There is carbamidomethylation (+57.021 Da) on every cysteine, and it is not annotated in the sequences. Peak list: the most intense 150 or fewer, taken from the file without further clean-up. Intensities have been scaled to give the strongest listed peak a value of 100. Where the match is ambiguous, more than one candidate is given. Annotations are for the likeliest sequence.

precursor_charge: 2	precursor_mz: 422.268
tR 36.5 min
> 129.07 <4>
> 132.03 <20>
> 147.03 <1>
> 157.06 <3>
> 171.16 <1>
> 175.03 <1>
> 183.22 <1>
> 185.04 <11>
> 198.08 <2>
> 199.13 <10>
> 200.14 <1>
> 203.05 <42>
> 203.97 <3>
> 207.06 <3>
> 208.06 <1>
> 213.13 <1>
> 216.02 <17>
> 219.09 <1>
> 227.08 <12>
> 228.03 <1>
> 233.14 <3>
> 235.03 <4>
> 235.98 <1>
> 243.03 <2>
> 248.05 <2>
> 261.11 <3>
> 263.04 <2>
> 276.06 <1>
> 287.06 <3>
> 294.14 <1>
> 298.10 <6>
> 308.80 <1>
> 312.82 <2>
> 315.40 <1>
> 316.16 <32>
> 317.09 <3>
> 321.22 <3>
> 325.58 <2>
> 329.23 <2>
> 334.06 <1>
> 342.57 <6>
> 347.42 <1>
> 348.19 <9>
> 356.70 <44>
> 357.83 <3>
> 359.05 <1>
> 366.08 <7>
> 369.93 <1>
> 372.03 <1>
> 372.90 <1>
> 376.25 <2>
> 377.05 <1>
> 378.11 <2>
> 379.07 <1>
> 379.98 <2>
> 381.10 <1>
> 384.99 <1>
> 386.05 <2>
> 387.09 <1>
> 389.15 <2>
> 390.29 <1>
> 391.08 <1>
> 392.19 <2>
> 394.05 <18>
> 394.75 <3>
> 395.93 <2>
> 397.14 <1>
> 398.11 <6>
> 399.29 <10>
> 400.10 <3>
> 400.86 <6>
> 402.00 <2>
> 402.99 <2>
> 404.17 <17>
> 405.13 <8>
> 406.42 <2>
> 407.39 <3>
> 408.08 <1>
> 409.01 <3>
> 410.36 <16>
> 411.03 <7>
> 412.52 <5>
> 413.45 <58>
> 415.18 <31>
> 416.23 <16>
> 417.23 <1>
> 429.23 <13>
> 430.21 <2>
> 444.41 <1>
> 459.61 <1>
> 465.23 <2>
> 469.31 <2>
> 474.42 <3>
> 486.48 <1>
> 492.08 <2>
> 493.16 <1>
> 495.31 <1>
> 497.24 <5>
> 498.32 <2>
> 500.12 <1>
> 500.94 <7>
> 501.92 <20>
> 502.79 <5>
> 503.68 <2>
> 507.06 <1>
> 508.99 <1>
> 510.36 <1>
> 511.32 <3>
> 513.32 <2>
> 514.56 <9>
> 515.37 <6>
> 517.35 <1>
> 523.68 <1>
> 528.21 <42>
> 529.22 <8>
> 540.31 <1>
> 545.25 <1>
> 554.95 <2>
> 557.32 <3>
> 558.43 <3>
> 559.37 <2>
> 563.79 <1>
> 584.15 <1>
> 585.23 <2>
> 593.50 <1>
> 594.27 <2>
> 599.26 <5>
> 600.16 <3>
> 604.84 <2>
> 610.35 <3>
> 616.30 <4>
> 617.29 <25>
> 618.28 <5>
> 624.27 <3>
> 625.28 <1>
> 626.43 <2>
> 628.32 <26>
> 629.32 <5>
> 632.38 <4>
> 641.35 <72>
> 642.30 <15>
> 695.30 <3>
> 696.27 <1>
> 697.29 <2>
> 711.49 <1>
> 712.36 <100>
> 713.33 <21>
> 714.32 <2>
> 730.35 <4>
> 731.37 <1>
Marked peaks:
y1 132.03
y2-H2O 185.04
b2-H2O 198.08
b2-NH3 199.13
y2 203.05
b2 216.02
b3 287.06
y3-H2O 298.10
y3 316.16
b7++ 356.70
b4-NH3 398.11
p-H2O++ 413.45
b4 415.18
y4 429.23
y4 13C 430.21
b5 528.21
b5 13C 529.22
y5 557.32
b6-NH3 624.27
b6-NH3 13C 625.28
y6 628.32
y6 13C 629.32
b6 641.35
b6 13C 642.30
b7-NH3 695.30
b7-NH3 13C 696.27
b7 712.36
b7 13C 713.33
Sequence: SKAQILAL (99%)
Elemental formula: C38H70N10O11
Theoretical neutral mass: 842.5226 Da
Cleavage: one end was not made by the enzyme

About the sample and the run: Recorded for this sample: run type: standard; material: synthetic tryptic peptide pool. Instrument: Orbitrap Fusion ETD, CID. MS2 resolution: low (0.5 m/z tolerance). Origin: chemical peptide synthesis.